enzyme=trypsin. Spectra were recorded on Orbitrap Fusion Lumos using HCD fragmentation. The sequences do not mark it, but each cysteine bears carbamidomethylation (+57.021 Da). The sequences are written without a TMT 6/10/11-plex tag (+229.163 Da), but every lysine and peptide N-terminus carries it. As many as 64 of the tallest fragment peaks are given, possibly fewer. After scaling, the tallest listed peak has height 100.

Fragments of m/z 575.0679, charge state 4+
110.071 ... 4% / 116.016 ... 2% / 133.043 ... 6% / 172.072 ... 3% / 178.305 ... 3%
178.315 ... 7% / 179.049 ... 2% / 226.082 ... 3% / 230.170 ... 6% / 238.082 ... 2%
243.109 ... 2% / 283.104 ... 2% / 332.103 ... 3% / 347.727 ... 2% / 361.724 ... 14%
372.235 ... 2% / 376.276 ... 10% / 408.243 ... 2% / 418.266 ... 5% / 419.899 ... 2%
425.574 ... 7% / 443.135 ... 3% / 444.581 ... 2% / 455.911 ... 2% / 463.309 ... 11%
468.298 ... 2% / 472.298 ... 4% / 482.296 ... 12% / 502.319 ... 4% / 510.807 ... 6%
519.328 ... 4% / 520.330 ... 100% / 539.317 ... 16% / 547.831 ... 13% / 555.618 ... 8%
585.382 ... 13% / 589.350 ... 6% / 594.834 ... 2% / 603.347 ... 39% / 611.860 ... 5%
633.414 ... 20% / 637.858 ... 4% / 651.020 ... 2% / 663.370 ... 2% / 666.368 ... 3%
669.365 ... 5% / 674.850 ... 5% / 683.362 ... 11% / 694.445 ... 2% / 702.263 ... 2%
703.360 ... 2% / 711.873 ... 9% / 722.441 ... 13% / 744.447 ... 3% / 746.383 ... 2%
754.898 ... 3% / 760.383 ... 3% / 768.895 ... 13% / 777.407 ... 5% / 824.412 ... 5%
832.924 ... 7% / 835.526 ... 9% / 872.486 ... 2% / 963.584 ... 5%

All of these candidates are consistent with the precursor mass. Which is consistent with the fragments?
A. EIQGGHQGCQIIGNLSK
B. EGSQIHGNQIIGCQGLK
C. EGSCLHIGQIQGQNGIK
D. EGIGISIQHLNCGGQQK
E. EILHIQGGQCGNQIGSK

Option E. How many b and y ions match? 3 for A, 1 for B, 1 for C, 1 for D and 19 for E.

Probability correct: 99%
Fragment annotation: [(376.276, "y1"), (463.309, "y2"), (520.330, "y3"), (633.414, "y4"), (472.298, "b2"), (585.382, "b3"), (722.441, "b4"), (361.724, "b4²⁺"), (835.526, "b5"), (418.266, "b5²⁺"), (963.584, "b6"), (482.296, "b6²⁺"), (510.807, "b7²⁺"), (539.317, "b8²⁺"), (603.347, "b9²⁺"), (683.362, "b10²⁺"), (711.873, "b11²⁺"), (768.895, "b12²⁺"), (832.924, "b13²⁺"), (502.319, "y3-H2O"), (744.447, "y5-NH3"), (372.235, "y5-H2O²⁺"), (594.834, "b9-NH3²⁺"), (674.850, "b10-NH3²⁺"), (703.360, "b11-NH3²⁺"), (760.383, "b12-NH3²⁺"), (824.412, "b13-NH3²⁺"), (694.445, "a4"), (172.072, "GN internal"), (243.109, "NQ internal"), (332.103, "CGN internal"), (110.071, "H immonium"), (133.043, "C(cam) immonium"), (230.170, "cleaved tag")]